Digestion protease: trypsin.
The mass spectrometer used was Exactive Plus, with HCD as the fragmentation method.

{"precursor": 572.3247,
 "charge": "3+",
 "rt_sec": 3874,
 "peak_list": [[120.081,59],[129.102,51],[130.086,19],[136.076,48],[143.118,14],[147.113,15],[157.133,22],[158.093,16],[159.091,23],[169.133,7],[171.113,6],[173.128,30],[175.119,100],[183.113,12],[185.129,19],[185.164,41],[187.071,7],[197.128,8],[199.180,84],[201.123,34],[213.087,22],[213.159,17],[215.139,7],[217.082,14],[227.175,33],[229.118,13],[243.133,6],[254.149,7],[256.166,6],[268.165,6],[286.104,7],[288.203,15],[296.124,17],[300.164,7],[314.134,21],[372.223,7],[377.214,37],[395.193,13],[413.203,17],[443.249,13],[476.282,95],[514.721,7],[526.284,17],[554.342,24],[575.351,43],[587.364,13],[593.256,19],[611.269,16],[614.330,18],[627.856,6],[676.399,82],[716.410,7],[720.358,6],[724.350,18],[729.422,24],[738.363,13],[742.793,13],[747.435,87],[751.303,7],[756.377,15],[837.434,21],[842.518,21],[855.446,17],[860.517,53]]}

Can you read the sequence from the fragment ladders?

Taking the precursor at m/z 572.3247 with its charge of 3+, we get a neutral mass of 1713.952 Da.

Take water plus a proton (19.018) as the start and read the y series from the C-terminus:
y1 175.119: +156.101 = R
y3 377.214: +202.095 = a mass that would fit A + M, or T + T
y4 476.282: +99.068 = V
y5 575.351: +99.069 = V
y6 676.399: +101.048 = T
y7 747.435: +71.036 = A
y8 860.517: +113.082 = L/I
Final y -> MH+: 854.44 = a gap, left open

The b series is read from the N-terminus and starts from a proton (1.007):
b2 227.175: +226.168 = possibly L/I + L/I
b4 443.249: +216.074 = a mass that would fit D + T, or E + S
b ion 756.377: +313.128 = a gap, left open
b ion 855.446: +99.069 = V

Putting the steps together: <gap 226.168><gap 216.074><gap 313.128>VLATVV<gap 202.095>R. This is not a full sequence. Leu and Ile weigh the same, so both are written L.

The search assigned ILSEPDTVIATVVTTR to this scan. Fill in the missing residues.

Gap 226.168 -> IL (226.168)
Gap 216.074 -> SE (216.075)
Gap 313.128 -> PDT (313.127)
Gap 202.095 -> TT (202.095)
The whole peptide comes to 1713.951 Da, against 1713.952 measured.

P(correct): 99%
Assignments: 157.133: int. IA-CO | 158.093: y1-NH3 | 173.128: int. LS-CO | 175.119: y1 | 183.113: int. LS-H2O | 185.129: int. IA | 185.164: int. VI-CO | 199.180: a2 | 201.123: int. LS | 213.087: int. PD | 213.159: int. VI | 217.082: int. SE | 227.175: b2 | 296.124: int. SEP-H2O | 314.134: int. SEP | 377.214: y3 | 413.203: int. PDTV | 443.249: b4 | 476.282: y4 | 526.284: int. PDTVI | 575.351: y5 | 627.856: y12-H2O 2+ | 676.399: y6 | 729.422: y7-H2O | 738.363: b7-H2O | 747.435: y7 | 756.377: b7 | 837.434: b8-H2O | 855.446: b8 | 860.517: y8